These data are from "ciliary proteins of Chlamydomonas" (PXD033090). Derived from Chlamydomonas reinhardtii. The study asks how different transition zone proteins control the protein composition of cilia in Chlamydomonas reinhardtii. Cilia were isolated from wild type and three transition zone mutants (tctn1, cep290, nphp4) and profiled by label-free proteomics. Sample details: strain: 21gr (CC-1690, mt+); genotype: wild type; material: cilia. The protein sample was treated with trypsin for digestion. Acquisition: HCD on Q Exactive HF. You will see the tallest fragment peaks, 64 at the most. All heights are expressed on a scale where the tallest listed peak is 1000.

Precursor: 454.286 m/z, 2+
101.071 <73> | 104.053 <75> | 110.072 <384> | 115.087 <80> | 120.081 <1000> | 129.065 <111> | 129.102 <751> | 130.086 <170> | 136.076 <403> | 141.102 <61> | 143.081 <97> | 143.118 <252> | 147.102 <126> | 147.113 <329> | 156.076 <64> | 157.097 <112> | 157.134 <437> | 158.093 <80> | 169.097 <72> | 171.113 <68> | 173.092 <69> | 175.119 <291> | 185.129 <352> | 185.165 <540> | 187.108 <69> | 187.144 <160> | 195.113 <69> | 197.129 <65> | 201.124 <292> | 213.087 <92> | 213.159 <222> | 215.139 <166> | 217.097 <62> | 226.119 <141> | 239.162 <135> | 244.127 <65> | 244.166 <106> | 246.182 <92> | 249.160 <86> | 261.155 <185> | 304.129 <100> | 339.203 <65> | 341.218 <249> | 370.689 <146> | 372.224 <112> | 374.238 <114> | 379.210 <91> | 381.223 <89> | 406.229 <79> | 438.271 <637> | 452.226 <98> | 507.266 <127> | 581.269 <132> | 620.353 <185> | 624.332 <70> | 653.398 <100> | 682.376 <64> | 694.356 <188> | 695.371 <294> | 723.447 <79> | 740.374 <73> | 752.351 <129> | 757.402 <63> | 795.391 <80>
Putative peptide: LAATLPPPK
Confidence in the match: 99%
Calculated mass: 906.5539 Da; Bond coverage: 5 of 8; Protein match: Uncharacterized protein (CHLRE_04g224250v5, A0A2K3DUG8); Organism: Chlamydomonas reinhardtii; Residues whose order the peaks leave open: L1-A2, A3-L5
Peak annotations:
  129.102 y1-18
  130.086 y1-17
  147.113 y1
  157.134 a2
  185.129 b2
  226.119 int. AAT-18
  244.127 int. AAT
  244.166 y2
  339.203 b4-18
  341.218 y3
  438.271 y4
  723.447 y7